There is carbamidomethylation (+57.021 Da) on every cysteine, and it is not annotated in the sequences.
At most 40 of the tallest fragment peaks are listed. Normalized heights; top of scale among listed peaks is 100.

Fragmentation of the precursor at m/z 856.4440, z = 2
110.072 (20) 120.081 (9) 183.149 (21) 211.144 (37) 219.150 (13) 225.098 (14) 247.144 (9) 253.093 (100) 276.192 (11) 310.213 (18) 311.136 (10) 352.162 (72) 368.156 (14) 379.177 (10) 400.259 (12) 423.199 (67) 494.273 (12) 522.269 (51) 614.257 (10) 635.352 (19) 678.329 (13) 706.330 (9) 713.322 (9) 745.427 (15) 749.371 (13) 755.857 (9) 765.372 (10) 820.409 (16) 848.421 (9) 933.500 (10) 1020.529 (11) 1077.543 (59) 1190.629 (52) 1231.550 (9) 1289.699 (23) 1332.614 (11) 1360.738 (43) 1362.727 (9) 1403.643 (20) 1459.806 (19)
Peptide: [Gln->pyro-Glu]-QAQGYTVVHPFTPVGK - high, 90%
Mods: cyclisation to pyroglutamate on the N-terminus; Calculated mass: 1710.8730 Da; Precursor mass error: +0.3 ppm; Source protein: NOP14 nucleolar protein (NOP14, A0A8V0Z2J9); Residues: 649-664; Precursor neutral mass: 1710.873 Da
Peak assignments: imm. H at 110.072 | y7 at 745.427 | b4 at 368.156 | y4 at 400.259 | b3 at 311.136 | b6-H2O at 614.257 | imm. F at 120.081 | b7-H2O at 713.322

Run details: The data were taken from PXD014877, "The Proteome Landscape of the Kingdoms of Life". Recorded for this sample: organism: Gallus gallus; fraction: high-pH fraction 7. Protease for the digest: trypsin. Setup: Q Exactive, HCD.